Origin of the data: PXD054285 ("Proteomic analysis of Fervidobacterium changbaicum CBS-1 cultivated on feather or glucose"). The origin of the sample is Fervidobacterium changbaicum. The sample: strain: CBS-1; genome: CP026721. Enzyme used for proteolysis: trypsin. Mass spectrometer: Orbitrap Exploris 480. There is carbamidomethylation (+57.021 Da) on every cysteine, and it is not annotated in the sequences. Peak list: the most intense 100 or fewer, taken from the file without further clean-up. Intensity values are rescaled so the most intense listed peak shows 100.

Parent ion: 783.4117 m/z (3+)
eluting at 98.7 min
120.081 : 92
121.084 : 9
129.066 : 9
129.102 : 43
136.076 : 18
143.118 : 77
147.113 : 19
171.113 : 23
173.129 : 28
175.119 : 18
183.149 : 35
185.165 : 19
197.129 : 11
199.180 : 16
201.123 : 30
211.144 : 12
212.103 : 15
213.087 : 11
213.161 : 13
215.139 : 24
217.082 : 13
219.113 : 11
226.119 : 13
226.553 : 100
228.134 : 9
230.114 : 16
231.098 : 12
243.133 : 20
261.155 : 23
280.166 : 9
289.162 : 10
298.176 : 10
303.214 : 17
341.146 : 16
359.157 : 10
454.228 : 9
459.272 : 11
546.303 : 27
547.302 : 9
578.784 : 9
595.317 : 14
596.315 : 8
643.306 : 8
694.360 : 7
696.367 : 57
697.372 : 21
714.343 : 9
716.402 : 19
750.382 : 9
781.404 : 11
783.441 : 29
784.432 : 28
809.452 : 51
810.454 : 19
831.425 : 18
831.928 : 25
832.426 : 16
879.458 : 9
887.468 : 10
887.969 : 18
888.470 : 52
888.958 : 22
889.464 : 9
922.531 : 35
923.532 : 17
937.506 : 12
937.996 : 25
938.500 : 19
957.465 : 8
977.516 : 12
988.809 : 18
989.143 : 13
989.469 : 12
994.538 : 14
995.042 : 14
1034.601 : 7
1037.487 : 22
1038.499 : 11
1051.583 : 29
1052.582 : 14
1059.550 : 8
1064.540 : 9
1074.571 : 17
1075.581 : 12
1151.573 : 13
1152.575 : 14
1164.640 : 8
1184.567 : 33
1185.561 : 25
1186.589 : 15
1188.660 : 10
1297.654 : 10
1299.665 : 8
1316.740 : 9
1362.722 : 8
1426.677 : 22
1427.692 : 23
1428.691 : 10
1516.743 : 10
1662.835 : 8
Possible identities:
1. SLIENHIDDFLEILTYEKR (99%)
Modifications: none
Molecular formula: C106H166N26O34
Calculated mass: 2347.2060 Da
Mass error: +3.1 ppm
Intensity explained: 37%
Bond coverage: 11 of 18
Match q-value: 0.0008
Source protein: Diguanylate cyclase (CBS1_03215, A0ABX5QQU9)
Ion assignments: imm. F = 120.081; imm. F 13C = 121.084; imm. Y = 136.076; a2 = 173.129; y1 = 175.119; b2 = 201.123; y4-H2O²⁺ = 289.162; y2 = 303.214; y4 = 595.317; y4 13C = 596.315; b6 = 694.360; y5 = 696.367; y5 13C = 697.372; y6 = 809.452; y6 13C = 810.454; y14-H2O²⁺ = 887.468; y14-NH3²⁺ = 887.969; y7 = 922.531; y7 13C = 923.532; b9 = 1037.487; b9 13C = 1038.499; y8 = 1051.583; y8 13C = 1052.582; y17²⁺ = 1074.571; y9 = 1164.640; b10 = 1184.567; b10 13C = 1185.561; b11 = 1297.654; b12 = 1426.677; b12 13C = 1427.692; b12 13C2 = 1428.691